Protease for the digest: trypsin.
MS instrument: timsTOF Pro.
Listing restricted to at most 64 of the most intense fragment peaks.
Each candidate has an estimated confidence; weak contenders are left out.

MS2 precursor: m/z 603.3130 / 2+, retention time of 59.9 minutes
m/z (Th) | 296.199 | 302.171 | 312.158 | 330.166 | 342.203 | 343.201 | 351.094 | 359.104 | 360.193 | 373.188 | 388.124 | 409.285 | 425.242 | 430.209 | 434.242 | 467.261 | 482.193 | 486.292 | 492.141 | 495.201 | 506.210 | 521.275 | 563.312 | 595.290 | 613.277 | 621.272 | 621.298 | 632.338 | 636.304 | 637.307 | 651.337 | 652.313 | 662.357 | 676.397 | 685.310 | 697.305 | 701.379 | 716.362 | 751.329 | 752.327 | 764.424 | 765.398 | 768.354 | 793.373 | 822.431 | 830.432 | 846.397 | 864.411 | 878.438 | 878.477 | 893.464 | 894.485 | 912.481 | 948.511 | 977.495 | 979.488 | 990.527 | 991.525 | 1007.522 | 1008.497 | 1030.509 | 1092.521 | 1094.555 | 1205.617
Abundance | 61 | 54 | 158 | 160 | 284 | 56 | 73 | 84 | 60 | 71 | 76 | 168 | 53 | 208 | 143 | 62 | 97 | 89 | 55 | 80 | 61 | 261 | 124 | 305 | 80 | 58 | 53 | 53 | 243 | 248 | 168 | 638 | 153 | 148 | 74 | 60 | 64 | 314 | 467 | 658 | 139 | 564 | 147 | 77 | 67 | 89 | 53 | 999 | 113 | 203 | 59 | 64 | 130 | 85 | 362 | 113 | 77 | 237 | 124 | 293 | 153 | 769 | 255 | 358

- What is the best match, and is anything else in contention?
  IDLLDDSC(pam)IK (confidence 0.99)

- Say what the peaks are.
  y3 434.242, y4 521.275, y5 636.304, y6 751.329, y7 864.411, y8 977.495, y9 1092.521, b3 342.203, y7-H2O 846.397, internal-DDSC(pam) 492.141

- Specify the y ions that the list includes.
  y3, y4, y5, y6, y7, y8 and y9.

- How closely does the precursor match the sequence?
  The m/z calculates to 603.3077, so the error is +8.7 ppm.

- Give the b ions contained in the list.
  b3.